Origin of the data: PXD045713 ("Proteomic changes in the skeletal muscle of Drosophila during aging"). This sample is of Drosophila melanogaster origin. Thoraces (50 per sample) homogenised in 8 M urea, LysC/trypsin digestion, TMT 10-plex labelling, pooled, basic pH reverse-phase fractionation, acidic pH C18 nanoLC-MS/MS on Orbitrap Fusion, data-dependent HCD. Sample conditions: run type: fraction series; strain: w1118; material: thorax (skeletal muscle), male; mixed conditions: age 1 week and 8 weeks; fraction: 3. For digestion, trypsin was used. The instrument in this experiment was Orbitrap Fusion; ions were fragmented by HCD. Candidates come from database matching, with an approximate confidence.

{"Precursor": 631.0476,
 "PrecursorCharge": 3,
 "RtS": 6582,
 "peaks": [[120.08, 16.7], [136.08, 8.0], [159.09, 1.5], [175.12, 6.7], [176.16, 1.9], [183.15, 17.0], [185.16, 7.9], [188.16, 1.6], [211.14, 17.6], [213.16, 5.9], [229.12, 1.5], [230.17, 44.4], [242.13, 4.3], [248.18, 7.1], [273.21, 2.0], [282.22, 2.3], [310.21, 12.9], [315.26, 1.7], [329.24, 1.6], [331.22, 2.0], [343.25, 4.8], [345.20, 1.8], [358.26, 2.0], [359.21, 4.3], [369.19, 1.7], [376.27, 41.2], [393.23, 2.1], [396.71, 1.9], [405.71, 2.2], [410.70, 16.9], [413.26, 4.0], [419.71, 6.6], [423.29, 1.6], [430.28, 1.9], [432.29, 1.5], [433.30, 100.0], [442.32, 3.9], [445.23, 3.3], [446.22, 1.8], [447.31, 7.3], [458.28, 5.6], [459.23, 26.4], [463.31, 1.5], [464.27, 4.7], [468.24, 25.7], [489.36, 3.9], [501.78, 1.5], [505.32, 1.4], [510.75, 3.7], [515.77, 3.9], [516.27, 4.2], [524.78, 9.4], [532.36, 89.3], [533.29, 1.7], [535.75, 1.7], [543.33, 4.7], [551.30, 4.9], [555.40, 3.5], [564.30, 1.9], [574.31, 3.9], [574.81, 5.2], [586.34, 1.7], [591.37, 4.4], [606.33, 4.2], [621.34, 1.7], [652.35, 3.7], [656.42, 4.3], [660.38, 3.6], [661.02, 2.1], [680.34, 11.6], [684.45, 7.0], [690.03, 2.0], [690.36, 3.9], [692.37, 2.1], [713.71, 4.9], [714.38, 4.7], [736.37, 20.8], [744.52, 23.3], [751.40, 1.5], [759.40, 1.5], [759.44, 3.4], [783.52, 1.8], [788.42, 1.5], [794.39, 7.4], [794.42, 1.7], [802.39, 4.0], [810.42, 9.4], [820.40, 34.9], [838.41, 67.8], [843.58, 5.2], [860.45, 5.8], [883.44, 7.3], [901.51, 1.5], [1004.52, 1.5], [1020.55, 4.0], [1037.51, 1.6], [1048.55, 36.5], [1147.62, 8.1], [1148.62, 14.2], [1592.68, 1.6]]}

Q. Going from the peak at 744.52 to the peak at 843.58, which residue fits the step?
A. The gap equals 99.06 and corresponds to valine (V), which has a residue mass of 99.07.

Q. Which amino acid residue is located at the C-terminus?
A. Lysine [K].

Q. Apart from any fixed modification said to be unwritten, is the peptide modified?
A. Yes, namely a TMT 6/10/11-plex tag on the N-terminus and a TMT 6/10/11-plex tag on K14.

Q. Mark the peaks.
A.
376.27 → y(1)
433.30 → y(2)
532.36 → y(3)
744.52 → y(5)
843.58 → y(6)
393.23 → b(1)
464.27 → b(2)
551.30 → b(3)
680.34 → b(4)
838.41 → b(6)
1048.55 → b(8)
1147.62 → b(9)
358.26 → y(1)-H2O
533.29 → b(3)-H2O
820.40 → b(6)-H2O
652.35 → a(4)
810.42 → a(6)
1020.55 → a(8)
183.15 → internal PL-CO
185.16 → internal LV-CO
211.14 → internal PL
213.16 → internal LV
310.21 → internal PLV
423.29 → internal PLVL
136.08 → imm Y
230.17 → cleaved tag

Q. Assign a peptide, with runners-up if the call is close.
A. [+229.1629]-YASEGTPLVLVVGK[+229.1629], confident, 99%

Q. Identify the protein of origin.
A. Cytoplasmic aconitate hydratase (Irp-1A, Q9NFX3), residues 772 to 785.

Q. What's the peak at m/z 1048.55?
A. Identity of m/z 1048.55: b(8) - the first 8 residues (YASEGTPL), charge 1+.

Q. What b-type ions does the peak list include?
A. b1, b2, b3, b4, b6, b8 and b9.